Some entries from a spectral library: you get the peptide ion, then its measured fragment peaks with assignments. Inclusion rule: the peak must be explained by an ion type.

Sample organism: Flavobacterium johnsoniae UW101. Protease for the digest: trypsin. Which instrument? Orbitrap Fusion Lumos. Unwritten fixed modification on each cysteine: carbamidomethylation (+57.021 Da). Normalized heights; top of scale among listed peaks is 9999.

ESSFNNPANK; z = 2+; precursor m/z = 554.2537
120.080;5756 = immonium F
129.101;2212 = y1-H2O
130.085;655 = y1-NH3
147.112;1500 = y1
189.086;1786 = a2
199.070;1819 = b2-H2O
207.111;2373 = int. SF-CO
217.081;908 = b2
229.092;810 = int. NN
235.106;768 = int. SF
243.144;351 = y2-H2O
244.128;771 = y2-NH3
261.154;4370 = y2
262.117;1052 = int. FN
283.139;1496 = int. NPA
286.102;1110 = b3-H2O
331.138;327 = int. SFN-H2O
332.191;1202 = y3
349.148;388 = int. SFN
376.159;299 = int. FNN
397.181;507 = int. NNPA
402.701;289 = y7++
411.233;500 = y4-H2O
412.217;1196 = y4-NH3
429.243;9999 = y4
433.169;433 = b4-H2O
437.212;337 = y8-H2O++
526.260;774 = y5-NH3
543.286;3313 = y5
547.215;337 = b5-H2O
640.301;1405 = y6-NH3
657.328;6943 = y6
661.254;1053 = b6-H2O
787.370;503 = y7-NH3
804.395;2729 = y7
874.402;428 = y8-NH3
891.426;3335 = y8
978.457;535 = y9
Match confidence: 99%

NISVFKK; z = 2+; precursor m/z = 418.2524
101.106;123 = immonium K
120.080;969 = immonium F
129.101;5268 = y1-H2O
130.085;556 = y1-NH3
147.112;1389 = y1
159.112;643 = int. SV-CO
187.107;884 = int. SV
200.138;9999 = a2
211.107;276 = b2-NH3
228.133;822 = b2
257.196;527 = y2-H2O
275.206;1639 = y2
276.169;3103 = int. FK
297.154;319 = b3-H2O
315.162;202 = b3
334.174;385 = int. SVF
422.274;1460 = y3
521.341;496 = y4
590.362;256 = y5-H2O
608.373;6059 = y5
721.455;433 = y6
Match confidence: 99%

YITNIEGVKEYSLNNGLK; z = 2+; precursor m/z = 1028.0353
200.139;1214 = int. NI-CO
216.097;3955 = int. TN
228.133;1318 = int. NI
249.159;9999 = a2
277.153;6596 = b2
317.221;1774 = y3
329.181;2005 = int. ITN
360.192;1406 = b3-H2O
378.201;1758 = b3
431.258;1882 = y4
492.245;2600 = b4
545.301;1996 = y5
745.418;2036 = y7
890.464;1363 = b8
908.478;3845 = y8
1037.523;3444 = y9
1165.619;3762 = y10
1304.671;1701 = y12-NH3
1321.704;3108 = y12
1450.742;4101 = y13
Match confidence: 99%